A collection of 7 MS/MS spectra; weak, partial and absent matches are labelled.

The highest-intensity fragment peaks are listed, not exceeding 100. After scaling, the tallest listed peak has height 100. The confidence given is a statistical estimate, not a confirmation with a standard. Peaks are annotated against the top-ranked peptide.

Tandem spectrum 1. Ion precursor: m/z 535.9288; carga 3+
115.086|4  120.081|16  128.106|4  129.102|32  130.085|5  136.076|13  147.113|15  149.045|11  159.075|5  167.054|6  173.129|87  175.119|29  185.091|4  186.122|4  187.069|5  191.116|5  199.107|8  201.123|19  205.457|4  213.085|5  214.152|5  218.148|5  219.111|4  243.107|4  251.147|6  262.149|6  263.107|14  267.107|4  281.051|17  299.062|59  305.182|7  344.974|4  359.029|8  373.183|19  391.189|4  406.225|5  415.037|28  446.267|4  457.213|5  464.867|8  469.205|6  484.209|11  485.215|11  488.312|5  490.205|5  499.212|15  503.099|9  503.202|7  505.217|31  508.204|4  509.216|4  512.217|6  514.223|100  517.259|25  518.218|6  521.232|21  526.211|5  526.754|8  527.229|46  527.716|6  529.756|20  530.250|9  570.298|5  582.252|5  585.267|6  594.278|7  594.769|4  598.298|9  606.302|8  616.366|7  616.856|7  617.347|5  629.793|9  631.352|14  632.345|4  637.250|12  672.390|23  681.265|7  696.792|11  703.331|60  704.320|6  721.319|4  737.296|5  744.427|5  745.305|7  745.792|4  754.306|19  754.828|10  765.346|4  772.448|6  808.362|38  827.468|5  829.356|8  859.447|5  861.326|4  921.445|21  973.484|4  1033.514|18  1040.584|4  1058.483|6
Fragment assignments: 175.119 [y1], 606.302 [y4], 808.362 [y6], 921.445 [y7], 529.756 [y8 2+], 594.278 [y9 2+], 629.793 [y10 2+], 703.331 [y11 2+], 201.123 [b2], 585.267 [y9-H2O 2+], 173.129 [a2], 530.250 [p-NH3 3+], 485.215 [int(FAEH)], 120.081 [immonium F]
Peptide call: TVFAEHISDE(me)C(cam)KR (55%) / TVFAEHISDEC(cam)K(me)R (35%)
These differ only in where the modification sits.

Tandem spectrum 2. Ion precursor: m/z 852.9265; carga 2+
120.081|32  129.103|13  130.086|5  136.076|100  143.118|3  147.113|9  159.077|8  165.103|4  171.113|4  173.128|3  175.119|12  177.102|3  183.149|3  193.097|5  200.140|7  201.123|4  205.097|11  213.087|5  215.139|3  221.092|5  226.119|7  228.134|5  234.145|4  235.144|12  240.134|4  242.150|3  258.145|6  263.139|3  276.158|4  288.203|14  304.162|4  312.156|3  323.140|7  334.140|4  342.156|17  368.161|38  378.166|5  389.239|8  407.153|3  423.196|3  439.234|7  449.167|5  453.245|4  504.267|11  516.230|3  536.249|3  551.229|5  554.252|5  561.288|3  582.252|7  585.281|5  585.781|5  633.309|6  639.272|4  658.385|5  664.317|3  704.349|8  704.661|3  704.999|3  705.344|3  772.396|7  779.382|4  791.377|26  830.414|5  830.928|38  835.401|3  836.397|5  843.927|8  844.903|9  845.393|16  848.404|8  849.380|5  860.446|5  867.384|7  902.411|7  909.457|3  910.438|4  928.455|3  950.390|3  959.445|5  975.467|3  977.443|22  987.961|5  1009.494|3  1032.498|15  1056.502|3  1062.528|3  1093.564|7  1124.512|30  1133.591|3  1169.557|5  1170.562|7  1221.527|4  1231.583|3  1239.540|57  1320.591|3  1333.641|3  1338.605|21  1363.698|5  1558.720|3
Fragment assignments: 147.113 [y1], 234.145 [y2], 551.229 [y5], 664.317 [y6], 1133.591 [y11], 1363.698 [y13], 205.097 [b1], 342.156 [b2], 928.455 [b8], 1558.720 [b14], 129.103 [y1-H2O], 130.086 [y1-NH3], 830.414 [y8-H2O], 910.438 [b8-H2O], 177.102 [a1], 843.927 [p-H2O 2+], 120.081 [immonium F]
Peptide call: (cam)-FHTEALTALLSDDSK (20%) / FH(cam)TEALTALLSDDSK (15%)
These differ only in where the modification sits.

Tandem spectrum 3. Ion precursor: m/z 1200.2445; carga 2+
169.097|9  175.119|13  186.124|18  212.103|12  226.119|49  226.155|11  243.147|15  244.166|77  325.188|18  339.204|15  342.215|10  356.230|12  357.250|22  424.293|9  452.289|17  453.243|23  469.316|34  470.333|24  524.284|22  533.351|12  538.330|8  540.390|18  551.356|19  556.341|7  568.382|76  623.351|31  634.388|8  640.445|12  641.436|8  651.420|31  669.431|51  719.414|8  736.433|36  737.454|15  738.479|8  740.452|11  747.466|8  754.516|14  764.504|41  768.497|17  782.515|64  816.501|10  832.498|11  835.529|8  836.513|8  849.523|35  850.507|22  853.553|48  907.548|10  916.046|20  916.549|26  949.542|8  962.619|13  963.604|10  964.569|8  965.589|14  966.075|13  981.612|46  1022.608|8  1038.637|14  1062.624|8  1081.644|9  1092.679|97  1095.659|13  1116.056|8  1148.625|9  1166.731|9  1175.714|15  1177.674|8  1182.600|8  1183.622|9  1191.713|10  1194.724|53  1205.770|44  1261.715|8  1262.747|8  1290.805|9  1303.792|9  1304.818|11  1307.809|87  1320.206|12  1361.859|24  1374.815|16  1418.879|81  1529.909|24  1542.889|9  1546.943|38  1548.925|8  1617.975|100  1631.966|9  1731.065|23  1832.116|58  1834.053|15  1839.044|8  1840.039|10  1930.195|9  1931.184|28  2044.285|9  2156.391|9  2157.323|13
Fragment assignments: 244.166 [y2], 357.250 [y3], 470.333 [y4], 640.445 [y6], 768.497 [y7], 1092.679 [y10], 1205.770 [y11], 1304.818 [y12], 1361.859 [y13], 1418.879 [y14], 1546.943 [y15], 1617.975 [y16], 1731.065 [y17], 1832.116 [y18], 916.549 [y18 2+], 1931.184 [y19], 966.075 [y19 2+], 469.316 [b4], 568.382 [b5], 669.431 [b6], 782.515 [b7], 853.553 [b8], 981.612 [b9], 1038.637 [b10], 1095.659 [b11], 1194.724 [b12], 1307.809 [b13], 1631.966 [b16], 816.501 [b16 2+], 916.046 [b18 2+], 965.589 [b19 2+], 226.155 [y2-H2O], 1529.909 [y15-NH3], 452.289 [b4-NH3], 551.356 [b5-NH3], 651.420 [b6-H2O], 764.504 [b7-H2O], 835.529 [b8-H2O], 836.513 [b8-NH3], 963.604 [b9-H2O], 964.569 [b9-NH3], 907.548 [b18-NH3 2+], 540.390 [a5], 641.436 [a6], 754.516 [a7], 1166.731 [a12], 1191.713 [p-NH3 2+], 186.124 [int(GK)], 212.103 [int(PN)], 325.188 [int(LPN)], 524.284 [int(PNIQA)], 623.351 [int(PNIQAV)]
Peptide call: (cam)-LLGKVTIAQGGVLPNIQAVLLPK (75%)

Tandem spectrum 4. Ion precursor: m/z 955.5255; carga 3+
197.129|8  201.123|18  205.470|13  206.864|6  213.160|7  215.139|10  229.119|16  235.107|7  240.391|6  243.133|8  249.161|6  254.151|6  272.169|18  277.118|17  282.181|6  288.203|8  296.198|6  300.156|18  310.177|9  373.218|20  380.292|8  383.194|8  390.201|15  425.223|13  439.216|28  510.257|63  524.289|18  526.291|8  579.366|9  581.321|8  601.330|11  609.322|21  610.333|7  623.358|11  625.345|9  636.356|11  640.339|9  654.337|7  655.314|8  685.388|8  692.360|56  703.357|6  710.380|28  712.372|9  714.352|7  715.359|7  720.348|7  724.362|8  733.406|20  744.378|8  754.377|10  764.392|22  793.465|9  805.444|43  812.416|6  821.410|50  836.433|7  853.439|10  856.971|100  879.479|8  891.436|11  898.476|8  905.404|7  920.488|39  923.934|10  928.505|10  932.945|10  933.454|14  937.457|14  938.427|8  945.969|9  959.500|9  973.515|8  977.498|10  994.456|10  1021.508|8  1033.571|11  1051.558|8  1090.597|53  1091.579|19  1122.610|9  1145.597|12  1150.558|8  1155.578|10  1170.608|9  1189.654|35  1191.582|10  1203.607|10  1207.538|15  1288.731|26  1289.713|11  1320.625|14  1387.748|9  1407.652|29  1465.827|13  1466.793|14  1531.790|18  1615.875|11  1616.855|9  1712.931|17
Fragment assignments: 272.169 [y2], 373.218 [y3], 601.330 [y5], 764.392 [y6], 821.410 [y7], 920.488 [y8], 1033.571 [y9], 1090.597 [y10], 1189.654 [y11], 1288.731 [y12], 1615.875 [y15], 1712.931 [y16], 856.971 [y16 2+], 310.177 [b3], 439.216 [b4], 510.257 [b5], 609.322 [b6], 710.380 [b7], 1051.558 [b10], 636.356 [y12-NH3 2+], 685.388 [y13-H2O 2+], 898.476 [y17-H2O 2+], 692.360 [b7-H2O], 805.444 [b8-H2O], 282.181 [a3], 197.129 [int(TI-H2O)], 201.123 [int(VT)], 213.160 [int(IV)], 215.139 [int(TI)], 229.119 [int(VE)], 300.156 [int(VEA)], 425.223 [int(PPMV)], 524.289 [int(PPMVV)], 623.358 [int(PPMVVV)]
Peptide call: (pyro)-EVVEAVTIVETPPMVVVGIVGYVETPR (70%)

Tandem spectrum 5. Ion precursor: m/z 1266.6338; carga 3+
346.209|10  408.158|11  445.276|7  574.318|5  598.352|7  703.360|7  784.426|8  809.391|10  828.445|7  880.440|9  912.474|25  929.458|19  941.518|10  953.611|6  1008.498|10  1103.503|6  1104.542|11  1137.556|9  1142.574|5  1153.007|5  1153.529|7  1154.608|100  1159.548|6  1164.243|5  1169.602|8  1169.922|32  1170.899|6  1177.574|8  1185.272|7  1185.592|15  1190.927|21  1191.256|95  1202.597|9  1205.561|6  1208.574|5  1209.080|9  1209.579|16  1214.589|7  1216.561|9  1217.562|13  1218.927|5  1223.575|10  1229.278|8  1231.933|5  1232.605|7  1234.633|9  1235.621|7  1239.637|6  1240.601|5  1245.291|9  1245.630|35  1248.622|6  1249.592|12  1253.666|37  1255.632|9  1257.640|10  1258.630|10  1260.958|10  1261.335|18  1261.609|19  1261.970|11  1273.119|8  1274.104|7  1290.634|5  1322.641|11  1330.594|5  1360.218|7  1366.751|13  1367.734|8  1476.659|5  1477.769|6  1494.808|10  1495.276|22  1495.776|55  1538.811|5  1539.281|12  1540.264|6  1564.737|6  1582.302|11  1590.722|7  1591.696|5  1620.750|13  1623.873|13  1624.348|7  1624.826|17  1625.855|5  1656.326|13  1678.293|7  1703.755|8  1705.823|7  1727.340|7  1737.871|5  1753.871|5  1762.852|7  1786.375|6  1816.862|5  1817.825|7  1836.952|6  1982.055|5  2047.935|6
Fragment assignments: 346.209 [y3], 445.276 [y4], 574.318 [y5], 703.360 [y6], 929.458 [y8], 1154.608 [y10], 1253.666 [y11], 1366.751 [y12], 1494.808 [y13], 1623.873 [y14], 1982.055 [y17], 1234.633 [y21 2+], 1495.276 [y25 2+], 1538.811 [y26 2+], 1582.302 [y27 2+], 1190.927 [y30 3+], 1330.594 [b11], 1703.755 [b14], 1816.862 [b15], 1216.561 [b20 2+], 1273.119 [b21 2+], 1322.641 [b22 2+], 1137.556 [y10-NH3], 1477.769 [y13-NH3], 1539.281 [b26-H2O 2+], 1753.871 [b30-NH3 2+], 1245.291 [p-CH4SO 3+], 1260.958 [p-NH3 3+], 408.158 [int(PYM(ox))], 1245.630 [p-CH4SO 3+ iso1], 1495.776 [y25 2+ iso1]
Peptide call: INPYM(ox)SSPC(pam)HIEMILTEKEQIVPKPEEEVAQK (70%)

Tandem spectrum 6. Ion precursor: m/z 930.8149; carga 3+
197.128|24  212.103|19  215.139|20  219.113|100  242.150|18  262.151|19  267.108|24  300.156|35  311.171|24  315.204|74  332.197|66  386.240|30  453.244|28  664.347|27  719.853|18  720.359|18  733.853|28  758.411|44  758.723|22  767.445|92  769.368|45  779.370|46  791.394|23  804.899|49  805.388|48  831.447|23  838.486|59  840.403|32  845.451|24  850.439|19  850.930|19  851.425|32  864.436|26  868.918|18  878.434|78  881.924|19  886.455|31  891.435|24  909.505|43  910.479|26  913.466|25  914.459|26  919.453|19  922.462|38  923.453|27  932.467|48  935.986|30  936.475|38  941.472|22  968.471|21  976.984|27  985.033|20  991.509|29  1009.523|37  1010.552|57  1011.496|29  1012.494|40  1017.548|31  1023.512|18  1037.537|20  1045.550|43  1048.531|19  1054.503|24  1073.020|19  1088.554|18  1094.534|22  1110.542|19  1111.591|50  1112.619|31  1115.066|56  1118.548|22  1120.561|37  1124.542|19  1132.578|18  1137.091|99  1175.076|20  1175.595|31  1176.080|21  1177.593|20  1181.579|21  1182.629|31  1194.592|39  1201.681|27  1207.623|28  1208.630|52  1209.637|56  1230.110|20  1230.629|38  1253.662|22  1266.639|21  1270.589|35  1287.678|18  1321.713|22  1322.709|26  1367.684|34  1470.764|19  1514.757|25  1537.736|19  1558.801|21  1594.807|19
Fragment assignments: no assignments
Peptide call: no peptide assigned

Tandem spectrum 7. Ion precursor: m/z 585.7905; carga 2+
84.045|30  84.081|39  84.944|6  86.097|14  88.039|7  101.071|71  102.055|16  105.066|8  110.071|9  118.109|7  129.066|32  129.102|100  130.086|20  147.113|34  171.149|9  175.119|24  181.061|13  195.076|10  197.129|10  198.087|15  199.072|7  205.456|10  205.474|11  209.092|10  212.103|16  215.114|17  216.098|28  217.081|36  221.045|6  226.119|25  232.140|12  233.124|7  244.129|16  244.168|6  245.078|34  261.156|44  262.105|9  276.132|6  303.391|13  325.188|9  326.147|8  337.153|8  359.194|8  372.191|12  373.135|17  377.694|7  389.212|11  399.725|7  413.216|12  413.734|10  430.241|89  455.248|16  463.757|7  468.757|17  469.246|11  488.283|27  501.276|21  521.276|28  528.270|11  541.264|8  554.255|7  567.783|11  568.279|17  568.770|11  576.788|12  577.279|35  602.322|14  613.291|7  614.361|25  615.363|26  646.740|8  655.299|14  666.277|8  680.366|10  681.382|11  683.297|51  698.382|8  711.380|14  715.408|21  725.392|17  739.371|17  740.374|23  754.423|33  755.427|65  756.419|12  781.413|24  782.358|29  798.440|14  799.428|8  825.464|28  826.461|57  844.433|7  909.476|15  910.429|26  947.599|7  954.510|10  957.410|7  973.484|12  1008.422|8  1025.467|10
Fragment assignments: no assignments
Peptide call: none found

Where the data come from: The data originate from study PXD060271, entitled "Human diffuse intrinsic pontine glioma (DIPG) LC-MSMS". Sample: Homo sapiens. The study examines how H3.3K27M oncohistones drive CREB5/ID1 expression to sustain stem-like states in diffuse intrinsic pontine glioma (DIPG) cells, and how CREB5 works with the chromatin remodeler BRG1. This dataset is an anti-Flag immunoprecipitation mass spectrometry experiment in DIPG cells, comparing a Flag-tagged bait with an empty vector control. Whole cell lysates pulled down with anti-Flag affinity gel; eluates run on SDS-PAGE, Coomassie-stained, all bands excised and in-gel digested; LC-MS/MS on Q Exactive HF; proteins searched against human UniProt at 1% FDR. Protease for the digest: trypsin. Mass spectrometer: Q Exactive HF. Fragmentation method: HCD.